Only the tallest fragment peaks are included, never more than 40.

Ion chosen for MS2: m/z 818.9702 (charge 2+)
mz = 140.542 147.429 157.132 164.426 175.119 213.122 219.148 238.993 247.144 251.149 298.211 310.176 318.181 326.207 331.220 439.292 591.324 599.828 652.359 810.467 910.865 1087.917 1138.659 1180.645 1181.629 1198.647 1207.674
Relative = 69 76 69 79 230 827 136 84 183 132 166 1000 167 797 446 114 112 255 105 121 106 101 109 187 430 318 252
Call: [+27.9949]-IALLPLLQAETDRR (possible)
Precursor neutral mass: 1635.926 Da
Peak identities: 175.119 = y1 | 213.122 = b2 | 298.211 = a3 | 326.207 = b3 | 331.220 = y2 | 439.292 = b4 | 599.828 = y10²⁺ | 810.467 = p-NH3²⁺ | 1180.645 = y10-H2O | 1181.629 = y10-NH3 | 1198.647 = y10

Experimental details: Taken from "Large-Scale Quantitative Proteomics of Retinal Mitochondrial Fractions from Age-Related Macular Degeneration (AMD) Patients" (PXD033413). The origin of the sample is Homo sapiens. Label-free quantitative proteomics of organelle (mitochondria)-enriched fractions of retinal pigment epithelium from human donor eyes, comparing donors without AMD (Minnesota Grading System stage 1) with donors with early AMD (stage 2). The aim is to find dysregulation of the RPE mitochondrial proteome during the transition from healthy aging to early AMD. Experimental condition: material: retinal pigment epithelium, organelle-enriched fraction; clinical group: early AMD (Minnesota Grading System stage 2). The peptides come from proteins digested with trypsin. The instrument was Orbitrap Fusion Lumos.